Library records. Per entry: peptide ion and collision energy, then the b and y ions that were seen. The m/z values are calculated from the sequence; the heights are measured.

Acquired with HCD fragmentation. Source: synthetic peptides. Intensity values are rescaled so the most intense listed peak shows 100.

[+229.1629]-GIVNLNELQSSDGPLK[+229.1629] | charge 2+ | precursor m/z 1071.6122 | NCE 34
287.192: 10 <b1>
376.276: 33 <y1>
400.276: 22 <b2>
499.344: 18 <b3>
586.413: 12 <y3>
613.387: 20 <b4>
643.434: 100 <y4>
726.471: 14 <b5>
758.461: 6 <y5>
840.514: 14 <b6>
845.493: 5 <y6>
932.525: 18 <y7>
969.557: 20 <b7>
1060.584: 7 <y8>
1082.641: 12 <b8>
1173.668: 11 <y9>
1210.699: 10 <b9>
1302.710: 5 <y10>
1416.753: 5 <y11>
1499.790: 29 <b12>

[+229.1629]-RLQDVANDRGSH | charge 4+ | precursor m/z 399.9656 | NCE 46
156.077: 64 <y1>
191.091: 2 <y5+++>
193.639: 13 <b1++>
228.619: 2 <y4++>
243.109: 8 <y2>
250.181: 3 <b2++>
300.130: 8 <y3>
314.211: 13 <b3++>
343.154: 2 <y6++>
371.724: 100 <b4++>
378.673: 3 <y7++>
386.271: 3 <b1>
421.258: 7 <b5++>
456.231: 4 <y4>
456.777: 5 <b6++>
499.355: 20 <b2>
513.798: 5 <b7++>
571.258: 3 <y5>
571.312: 3 <b8++>
627.414: 4 <b3>
685.301: 6 <y6>
742.441: 11 <b4>
756.338: 8 <y7>
841.509: 2 <b5>

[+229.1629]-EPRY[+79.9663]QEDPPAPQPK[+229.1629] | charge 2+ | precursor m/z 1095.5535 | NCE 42
359.213: 21 <b1>
376.276: 10 <y1>
473.328: 100 <y2>
601.387: 4 <y3>
612.367: 3 <b3>
614.266: 9 <b7++>
662.792: 3 <b8++>
698.440: 28 <y4>
769.477: 6 <y5>
866.530: 6 <y6>
963.582: 24 <y7>
983.455: 2 <b5>
1112.498: 5 <b6>
1227.524: 43 <b7>

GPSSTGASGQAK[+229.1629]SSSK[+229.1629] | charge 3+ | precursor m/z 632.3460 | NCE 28
155.081: 7 <b2>
242.114: 11 <b3>
329.146: 4 <b4>
430.193: 7 <b5>
463.308: 4 <y2>
497.818: 12 <y5++>
533.337: 14 <y6++>
550.340: 6 <y3>
558.252: 5 <b7>
597.366: 8 <y7++>
625.877: 42 <y8++>
629.833: 8 <b12++>
637.372: 12 <y4>
669.393: 62 <y9++>
704.912: 29 <y10++>
716.865: 5 <b14++>
733.422: 100 <y11++>
783.946: 43 <y12++>
827.462: 21 <y13++>
870.978: 28 <y14++>

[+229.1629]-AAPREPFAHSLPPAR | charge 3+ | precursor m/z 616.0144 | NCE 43
175.119: 100 <y1>
246.156: 3 <y2>
301.207: 53 <b1>
313.203: 20 <b4++>
343.209: 9 <y3>
372.244: 67 <b2>
377.724: 9 <b5++>
426.250: 5 <b6++>
440.262: 45 <y4>
498.275: 5 <y9++>
499.785: 12 <b7++>
535.303: 27 <b8++>
553.346: 9 <y5>
603.833: 9 <b9++>
640.378: 21 <y6>
647.349: 6 <b10++>
777.437: 7 <y7>
848.474: 4 <y8>
1069.599: 6 <b8>
1092.595: 15 <y10>

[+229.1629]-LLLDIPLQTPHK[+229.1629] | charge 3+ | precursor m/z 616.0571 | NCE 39
257.171: 30 <y2++>
305.697: 27 <y3++>
343.254: 9 <b1>
356.221: 2 <y4++>
376.276: 37 <y1>
456.338: 10 <b2>
513.335: 26 <y2>
525.319: 2 <y7++>
569.422: 8 <b3>
684.449: 100 <b4>
711.435: 9 <y4>
797.533: 54 <b5>
839.494: 1 <y5>
894.586: 3 <b6>
1007.670: 8 <b7>
1049.630: 2 <y7>
1135.729: 2 <b8>

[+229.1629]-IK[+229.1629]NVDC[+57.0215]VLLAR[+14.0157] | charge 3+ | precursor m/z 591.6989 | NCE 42
189.135: 100 <y1>
260.172: 8 <y2>
343.254: 22 <b1>
350.760: 9 <b2++>
373.256: 7 <y3>
407.781: 25 <b3++>
457.315: 8 <b4++>
486.340: 12 <y4>
514.829: 55 <b5++>
585.408: 7 <y5>
594.844: 51 <b6++>
644.378: 24 <b7++>
700.920: 10 <b8++>
715.921: 8 <y10++>
745.439: 26 <y6>
860.466: 9 <y7>
959.534: 5 <y8>
1073.577: 5 <y9>
1188.681: 2 <b6>

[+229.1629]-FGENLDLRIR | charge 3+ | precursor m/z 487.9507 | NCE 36
175.119: 11 <y1>
222.656: 1 <y3++>
279.198: 100 <y4++>
288.203: 6 <y2>
336.711: 2 <y5++>
377.239: 4 <b1>
434.260: 5 <b2>
450.275: 4 <y7++>
543.307: 3 <y9++>
557.388: 3 <y4>
563.303: 11 <b3>
587.825: 4 <b8++>
644.367: 2 <b9++>
672.415: 1 <y5>
677.346: 12 <b4>
790.430: 2 <b5>
905.457: 18 <b6>

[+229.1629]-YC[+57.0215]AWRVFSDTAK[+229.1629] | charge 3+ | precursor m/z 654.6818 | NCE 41
376.276: 100 <y1>
393.234: 34 <b1>
447.313: 43 <y2>
483.745: 27 <b5++>
548.361: 85 <y3>
553.264: 41 <b2>
576.832: 4 <y8++>
606.813: 4 <b7++>
624.301: 86 <b3>
650.329: 8 <b8++>
663.387: 29 <y4>
669.872: 3 <y9++>
705.391: 5 <y10++>
707.842: 67 <b9++>
750.419: 49 <y5>
758.366: 6 <b10++>
785.406: 14 <y11++>
793.885: 5 <b11++>
810.381: 26 <b4>
897.488: 37 <y6>
966.482: 3 <b5>
996.556: 25 <y7>
1152.657: 29 <y8>
1414.677: 13 <b9>

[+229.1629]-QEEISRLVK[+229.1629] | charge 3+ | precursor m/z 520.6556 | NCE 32
238.176: 2 <y2++>
294.718: 2 <y3++>
358.229: 16 <b1>
372.768: 6 <y4++>
376.276: 74 <y1>
416.284: 6 <y5++>
472.826: 100 <y6++>
475.344: 66 <y2>
486.769: 70 <b6++>
487.271: 62 <b2>
537.348: 54 <y7++>
543.311: 12 <b7++>
588.428: 58 <y3>
592.845: 22 <b8++>
601.869: 66 <y8++>
616.314: 78 <b3>
729.398: 30 <b4>
816.430: 8 <b5>

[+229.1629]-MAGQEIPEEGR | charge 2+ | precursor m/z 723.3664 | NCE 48
175.119: 71 <y1>
232.140: 100 <y2>
361.183: 20 <y3>
361.211: 52 <b1>
432.248: 42 <b2>
489.269: 47 <b3>
587.278: 49 <y5>
617.328: 81 <b4>
700.362: 25 <y6>
746.370: 70 <b5>
829.405: 4 <y7>
859.455: 7 <b6>
1014.485: 5 <y9>
1085.522: 5 <y10>

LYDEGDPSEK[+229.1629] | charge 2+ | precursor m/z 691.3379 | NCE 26
277.155: 10 <b2>
376.276: 9 <y1>
392.182: 13 <b3>
402.719: 1 <y5++>
495.751: 2 <y7++>
505.318: 5 <y2>
521.224: 6 <b4>
553.264: 7 <y8++>
578.246: 2 <b5>
592.350: 5 <y3>
634.796: 5 <y9++>
689.403: 100 <y4>
693.273: 21 <b6>
804.430: 10 <y5>
861.452: 20 <y6>
990.494: 7 <y7>
1105.521: 16 <y8>

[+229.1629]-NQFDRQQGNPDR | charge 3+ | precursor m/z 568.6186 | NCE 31
175.119: 72 <y1>
344.213: 4 <b1>
387.199: 8 <y3>
445.738: 10 <b5++>
472.272: 9 <b2>
485.744: 32 <y8++>
501.242: 4 <y4>
509.767: 3 <b6++>
543.258: 2 <y9++>
558.263: 13 <y5>
573.796: 4 <b7++>
602.307: 5 <b8++>
616.792: 2 <y10++>
619.340: 5 <b3>
659.328: 32 <b9++>
680.821: 3 <y11++>
686.322: 6 <y6>
707.855: 1 <b10++>
734.367: 23 <b4>
765.368: 100 <b11++>
814.380: 7 <y7>
970.481: 1 <y8>